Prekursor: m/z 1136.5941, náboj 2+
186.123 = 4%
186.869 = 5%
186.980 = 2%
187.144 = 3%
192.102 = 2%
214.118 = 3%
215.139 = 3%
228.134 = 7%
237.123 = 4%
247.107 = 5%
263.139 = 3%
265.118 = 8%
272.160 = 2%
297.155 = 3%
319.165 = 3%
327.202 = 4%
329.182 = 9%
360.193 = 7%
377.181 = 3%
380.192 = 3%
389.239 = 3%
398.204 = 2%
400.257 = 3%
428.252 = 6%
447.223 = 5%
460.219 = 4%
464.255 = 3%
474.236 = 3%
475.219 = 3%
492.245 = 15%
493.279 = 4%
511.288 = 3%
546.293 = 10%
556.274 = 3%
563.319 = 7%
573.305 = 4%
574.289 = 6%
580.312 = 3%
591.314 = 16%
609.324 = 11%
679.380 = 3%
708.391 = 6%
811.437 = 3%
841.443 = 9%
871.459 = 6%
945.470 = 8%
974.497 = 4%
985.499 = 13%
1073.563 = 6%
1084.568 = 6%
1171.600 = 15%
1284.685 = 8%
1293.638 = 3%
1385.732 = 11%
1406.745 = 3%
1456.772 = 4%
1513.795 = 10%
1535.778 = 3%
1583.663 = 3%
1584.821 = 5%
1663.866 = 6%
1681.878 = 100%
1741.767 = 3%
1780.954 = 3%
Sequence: YTLNVPAGATLSVNYVGYIEK
ID confidence: 0.99
Chemical formula: C105H162N24O32
Error: -2.2 ppm
Share of listed intensity explained: 80%
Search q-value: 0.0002
Taxon: Segatella baroniae
Observed mass: 2271.174 Da
Stretches of unproven order: Y1-T2, L3-N4, G17-Y18, I19-K21
Fragment annotation: y16 at 1681.878, b5 at 591.314, b4 at 492.245, y10 at 1171.600, y8 at 985.499, y5 at 609.324, y12 at 1385.732, y14 at 1513.795, int(TLN) at 329.182, y16++ at 841.443, b2 at 265.118, y11 at 1284.685, b3-H2O at 360.193, a5 at 563.319, int(LN) at 228.134, y7 at 871.459, b5-NH3 at 574.289, y6 at 708.391, int(TLNV) at 428.252, y9 at 1084.568, b16 at 1663.866, b2-H2O at 247.107, y15 at 1584.821, a2 at 237.123, b5-H2O at 573.305, int(NV-CO) at 186.123, int(LNV) at 327.202, y13 at 1456.772, y17 at 1780.954, b4-NH3 at 475.219, int(NV) at 214.118, int(PAGA) at 297.155, int(YV) at 263.139, int(PAGATL) at 511.288, y3 at 389.239, int(TL-CO) at 187.144, b4-H2O at 474.236, int(VNY) at 377.181, int(TL) at 215.139, int(PAGAT) at 398.204

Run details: Sample source (organism): Segatella baroniae B14. Sample details: strain: B14; material: cells; medium: M2-B. The digesting enzyme was trypsin. Mass spectrometer: Q Exactive HF. Fragmentation method: HCD.